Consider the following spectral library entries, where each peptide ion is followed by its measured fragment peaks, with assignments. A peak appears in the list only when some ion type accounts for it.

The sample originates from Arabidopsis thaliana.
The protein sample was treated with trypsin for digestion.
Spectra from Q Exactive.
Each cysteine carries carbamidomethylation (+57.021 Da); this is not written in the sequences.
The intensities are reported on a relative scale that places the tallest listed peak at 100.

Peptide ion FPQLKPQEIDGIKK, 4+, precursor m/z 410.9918
120.0820 | 100 (F immonium); 129.1030 | 90 (y(1)-H2O); 130.0870 | 12 (y(1)-NH3); 143.1190 | 25 (internal GI-CO); 147.1140 | 19 (y(1)); 171.1140 | 4 (internal GI)
198.1250 | 5 (internal PQ-CO); 217.1350 | 3 (a(2)); 223.1610 | 22 (y(4)^2+); 226.1200 | 23 (internal PQ); 242.1880 | 4 (internal LK); 257.1990 | 4 (y(2)-H2O)
258.1820 | 2 (y(2)-NH3); 275.2090 | 19 (y(2)); 339.2040 | 5 (internal PQL); 355.1620 | 9 (internal PQE); 374.2260 | 20 (y(13)^4+); 374.4730 | 18 (y(13)^4+ 13C)
445.3170 | 15 (y(4)); 498.6250 | 3 (y(13)^3+); 514.2920 | 10 (y(9)^2+); 560.3410 | 16 (y(5)); 578.3380 | 9 (y(10)^2+); 583.2730 | 4 (internal PQEID)
673.4250 | 3 (y(6)); 802.4720 | 4 (y(7)); 1027.5699 | 13 (y(9))
Certainty: 99%

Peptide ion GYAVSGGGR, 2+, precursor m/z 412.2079
136.0760 | 59 (Y immonium); 143.1190 | 18 (internal AV-CO); 158.0930 | 8 (y(1)-NH3); 159.1130 | 3 (internal VS-CO); 169.0980 | 4 (internal VS-H2O); 171.1140 | 6 (internal AV)
175.1200 | 16 (y(1)); 187.1080 | 4 (internal VS); 193.0980 | 89 (a(2)); 215.1150 | 4 (y(2)-NH3); 221.0930 | 69 (b(2)); 240.1350 | 3 (internal AVS-H2O)
258.1460 | 13 (internal AVS); 272.1350 | 4 (y(3)-NH3); 289.1620 | 3 (y(3)); 292.1300 | 32 (b(3)); 329.1560 | 6 (y(4)-NH3); 346.1840 | 24 (y(4))
403.2070 | 3 (parent-H2O^2+); 416.1880 | 7 (y(5)-NH3); 433.2170 | 100 (y(5)); 532.2860 | 51 (y(6)); 603.3240 | 65 (y(7))
Certainty: 99%

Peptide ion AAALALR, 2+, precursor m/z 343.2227
143.0820 | 56 (b(2)); 157.1350 | 27 (internal AL-CO); 158.0940 | 7 (y(1)-NH3); 175.1200 | 38 (y(1)); 185.1290 | 15 (internal AL); 214.1190 | 15 (b(3))
236.6660 | 2 (y(4)^2+); 256.1660 | 11 (internal AAL); 271.1770 | 12 (y(2)-NH3); 288.2030 | 10 (y(2)); 359.2410 | 61 (y(3)); 455.2990 | 2 (y(4)-NH3)
472.3270 | 55 (y(4)); 526.3390 | 2 (y(5)-NH3); 543.3640 | 100 (y(5)); 614.4000 | 17 (y(6))
Certainty: 99%

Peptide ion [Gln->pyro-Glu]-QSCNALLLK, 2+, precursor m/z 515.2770
129.1030 | 63 (y(1)-H2O); 130.0870 | 51 (y(1)-NH3); 133.0440 | 36 (C(cam) immonium); 147.1140 | 100 (y(1)); 171.0780 | 16 (a(2)); 181.0620 | 7 (b(2)-H2O)
199.0720 | 8 (b(2)); 242.1880 | 6 (y(2)-H2O); 260.1990 | 87 (y(2)); 298.2140 | 7 (internal ALL); 299.1740 | 21 (internal NAL); 341.0930 | 32 (b(3)-H2O)
373.2830 | 46 (y(3)); 412.2580 | 8 (internal NALL); 473.1480 | 26 (b(4)); 486.3680 | 24 (y(4)); 544.1860 | 93 (b(5)); 557.4070 | 21 (y(5))
654.4240 | 7 (y(6)-NH3); 671.4480 | 26 (y(6))
Certainty: 99%

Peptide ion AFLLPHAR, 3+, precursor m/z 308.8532
120.0820 | 100 (F immonium); 158.0940 | 2 (y(1)-NH3); 175.1200 | 21 (y(1)); 183.1500 | 8 (internal LP-CO); 191.1190 | 24 (a(2)); 192.1110 | 10 (y(3)^2+)
199.1810 | 20 (internal LL-CO); 207.1260 | 1 (internal PH-CO); 211.1440 | 6 (internal LP); 219.1140 | 1 (b(2)); 227.1750 | 2 (internal LL); 233.1660 | 21 (internal FL-CO)
235.1200 | 12 (internal PH); 240.6390 | 33 (y(4)^2+); 246.1580 | 12 (y(2)); 261.1620 | 9 (internal FL); 366.1920 | 2 (y(3)-NH3); 383.2170 | 17 (y(3))
463.2430 | 6 (y(4)-NH3); 480.2700 | 69 (y(4)); 593.3530 | 8 (y(5))
Certainty: 99%

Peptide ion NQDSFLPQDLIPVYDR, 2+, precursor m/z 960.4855
120.0820 | 12 (F immonium); 136.0760 | 3 (Y immonium); 175.1200 | 15 (y(1)); 226.0840 | 7 (b(2)-NH3); 226.1200 | 6 (internal PQ); 243.1110 | 15 (b(2))
290.1470 | 3 (y(2)); 332.1250 | 5 (internal DSF-H2O); 341.1080 | 4 (b(3)-NH3); 341.1500 | 6 (internal PQD); 350.1360 | 3 (internal DSF); 358.1380 | 10 (b(3))
427.1580 | 8 (b(4)-H2O); 428.1490 | 4 (b(4)-NH3); 445.1680 | 7 (b(4)); 453.2110 | 5 (y(3)); 454.2350 | 10 (internal LPQD); 567.3180 | 6 (internal PQDLI)
574.2280 | 9 (b(5)-H2O); 592.2410 | 5 (b(5)); 632.3080 | 4 (y(5)-NH3); 649.3350 | 58 (y(5)); 687.3130 | 2 (b(6)-H2O); 688.2960 | 5 (b(6)-NH3)
705.3230 | 5 (b(6)); 762.4190 | 6 (y(6)); 875.5070 | 14 (y(7)); 990.5330 | 6 (y(8)); 1118.5820 | 3 (y(9)); 1215.6450 | 100 (y(10))
1328.7290 | 15 (y(11)); 1475.8101 | 4 (y(12)); 1476.8020 | 5 (y(12) 13C); 1562.8220 | 4 (y(13)); 1677.8580 | 5 (y(14))
Certainty: 99%